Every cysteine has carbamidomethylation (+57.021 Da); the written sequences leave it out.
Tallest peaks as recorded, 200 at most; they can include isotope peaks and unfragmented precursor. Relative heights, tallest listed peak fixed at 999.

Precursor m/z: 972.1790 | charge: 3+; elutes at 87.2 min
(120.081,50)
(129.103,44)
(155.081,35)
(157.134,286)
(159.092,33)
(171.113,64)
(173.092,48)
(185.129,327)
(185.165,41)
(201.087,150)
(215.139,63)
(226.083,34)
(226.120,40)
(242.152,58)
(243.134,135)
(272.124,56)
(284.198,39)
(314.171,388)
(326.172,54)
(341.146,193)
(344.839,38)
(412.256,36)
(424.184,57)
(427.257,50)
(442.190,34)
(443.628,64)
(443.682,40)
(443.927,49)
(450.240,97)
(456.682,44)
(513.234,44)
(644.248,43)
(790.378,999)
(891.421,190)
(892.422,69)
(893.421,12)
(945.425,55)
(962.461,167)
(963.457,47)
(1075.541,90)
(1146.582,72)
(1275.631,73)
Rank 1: AIEITSAATAEGLQLVAEALATPGGETAMK (confidence 0.90)
Modifications: none
Theoretical neutral mass: 2913.5005 Da
Bonds covered: 10 of 29
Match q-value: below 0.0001
Observed mass: 2913.515 Da
Assignments: y1-H2O = 129.103; internal PG = 155.081; a2 = 157.134; internal GL = 171.113; internal AT = 173.092; b2 = 185.129; internal AE = 201.087; internal IT = 215.139; internal LQ = 242.152; internal IE = 243.134; internal AEA = 272.124; internal LVA = 284.198; b3 = 314.171; internal PGGE = 341.146; internal GLQL = 412.256; b4 = 427.257; y4 = 450.240; internal PGGETA = 513.234; y8 = 790.378; y9 = 891.421; y9 13C = 892.422; y9 13C2 = 893.421; y10-NH3 = 945.425; y10 = 962.461; y10 13C = 963.457; y11 = 1075.541; y12 = 1146.582; y13 = 1275.631

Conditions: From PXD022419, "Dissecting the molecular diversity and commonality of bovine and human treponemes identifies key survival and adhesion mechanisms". The sample: material: cell pellet. The peptides come from proteins digested with trypsin. Measurements were performed with Q Exactive as the instrument.